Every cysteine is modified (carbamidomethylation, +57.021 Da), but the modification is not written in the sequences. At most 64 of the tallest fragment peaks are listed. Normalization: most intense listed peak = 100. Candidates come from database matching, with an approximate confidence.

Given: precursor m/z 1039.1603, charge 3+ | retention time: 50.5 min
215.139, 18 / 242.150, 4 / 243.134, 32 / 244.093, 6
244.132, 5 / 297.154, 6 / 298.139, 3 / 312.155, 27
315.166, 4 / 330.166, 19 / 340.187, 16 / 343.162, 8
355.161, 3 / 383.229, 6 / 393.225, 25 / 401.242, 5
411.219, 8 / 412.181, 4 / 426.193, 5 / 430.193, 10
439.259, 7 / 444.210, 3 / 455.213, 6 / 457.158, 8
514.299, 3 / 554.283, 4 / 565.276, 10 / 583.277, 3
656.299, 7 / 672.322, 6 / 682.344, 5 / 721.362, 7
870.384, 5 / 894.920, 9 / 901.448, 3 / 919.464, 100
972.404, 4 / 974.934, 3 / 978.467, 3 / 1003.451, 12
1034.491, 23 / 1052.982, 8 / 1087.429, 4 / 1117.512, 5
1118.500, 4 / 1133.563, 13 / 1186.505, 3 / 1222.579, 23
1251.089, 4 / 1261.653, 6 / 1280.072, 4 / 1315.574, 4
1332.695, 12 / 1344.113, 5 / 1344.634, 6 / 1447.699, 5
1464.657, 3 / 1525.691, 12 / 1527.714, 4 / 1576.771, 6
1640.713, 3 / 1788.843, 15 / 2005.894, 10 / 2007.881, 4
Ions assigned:
393.225,y3 +AFR
565.276,y5 +GD
721.362,y7 +GV
919.464,y9 +PT
1034.491,y10 +D
1133.563,y11 +V
1261.653,y12 +K
1332.695,y13 +A
1447.699,y14 +D
1576.771,y15 +E
1788.843,y17 +PD
894.920,y17²⁺
974.934,y18²⁺ +C
2005.894,y19 +G
1003.451,y19²⁺
1052.982,y20²⁺ +V
1117.512,y21²⁺ +E
1222.579,y23²⁺ +PI
1280.072,y24²⁺ +D
1344.113,y26²⁺ +GA
243.134,b2 +IE
330.166,b3 +S
672.322,b7
901.448,y9-H2O
312.155,b3-H2O
411.219,b4-H2O
215.139,a2
244.093,int GAD
315.166,int DAK
340.187,int PIE
343.162,int VGAD
444.210,int EDAK
455.213,int DPIE
457.158,int PDED
Peptide: IESVGADPIEVGCPDEDAKVDPTGVGDAFR
Reliability: 0.99
Elemental formula: C132H207N35O50S
Mass error: +4.5 ppm
Matched intensity: 76%
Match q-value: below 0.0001
Order not fixed by the main ion series: I1-E2, G5-A6, P8-I9, P14-D15, P22-T23, G24-V25, G26-D27, A28-R30

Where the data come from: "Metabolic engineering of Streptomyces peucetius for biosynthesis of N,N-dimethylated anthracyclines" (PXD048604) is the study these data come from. Organism(s): Streptomyces peucetius subsp. caesius. Digestion of the proteins employed trypsin. The spectra come from Q Exactive HF, and fragmentation was by HCD.